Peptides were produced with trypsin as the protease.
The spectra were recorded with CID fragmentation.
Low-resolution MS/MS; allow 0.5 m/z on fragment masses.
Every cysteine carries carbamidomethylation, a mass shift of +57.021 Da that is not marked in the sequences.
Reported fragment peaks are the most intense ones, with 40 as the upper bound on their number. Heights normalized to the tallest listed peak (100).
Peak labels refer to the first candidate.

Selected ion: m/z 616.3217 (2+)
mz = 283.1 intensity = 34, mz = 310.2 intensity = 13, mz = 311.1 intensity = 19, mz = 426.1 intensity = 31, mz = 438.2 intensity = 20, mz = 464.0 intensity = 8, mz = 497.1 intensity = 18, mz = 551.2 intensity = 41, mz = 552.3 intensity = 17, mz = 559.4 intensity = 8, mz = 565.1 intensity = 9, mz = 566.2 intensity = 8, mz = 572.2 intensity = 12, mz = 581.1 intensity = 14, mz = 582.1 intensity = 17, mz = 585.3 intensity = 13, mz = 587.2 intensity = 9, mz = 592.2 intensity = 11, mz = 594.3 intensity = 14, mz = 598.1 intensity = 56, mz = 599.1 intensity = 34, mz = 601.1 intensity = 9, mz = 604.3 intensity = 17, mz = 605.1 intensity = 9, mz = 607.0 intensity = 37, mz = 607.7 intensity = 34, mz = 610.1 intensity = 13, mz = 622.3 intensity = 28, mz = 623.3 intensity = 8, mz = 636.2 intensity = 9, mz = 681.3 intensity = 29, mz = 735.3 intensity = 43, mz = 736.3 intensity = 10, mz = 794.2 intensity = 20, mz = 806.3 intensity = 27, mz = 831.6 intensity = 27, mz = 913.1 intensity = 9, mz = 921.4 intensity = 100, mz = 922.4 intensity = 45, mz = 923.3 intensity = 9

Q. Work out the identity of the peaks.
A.
  310.2 y(2)
  438.2 y(3)
  551.2 y(4)
  622.3 y(5)
  735.3 y(6)
  806.3 y(7)
  921.4 y(8)
  311.1 b(2)
  426.1 b(3)
  497.1 b(4)
  610.1 b(5)
  681.3 b(6)
  794.2 b(7)
  592.2 b(5)-H2O
  283.1 a(2)
  607.0 precursor-H2O++
  552.3 y(4) M+1
  623.3 y(5) M+1
  736.3 y(6) M+1

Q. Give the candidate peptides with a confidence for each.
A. YFDALALQYK, secure, 99%

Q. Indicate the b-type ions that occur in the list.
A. b2, b3, b4, b5, b6 and b7.

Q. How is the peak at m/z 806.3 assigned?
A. Peak at m/z 806.3, assigned y(7): the last 7 residues (ALALQYK), charge 1+.

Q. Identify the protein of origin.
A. Lipopolysaccharide glucosyltransferase WaaO (waaO, P27128), residues 75 to 84.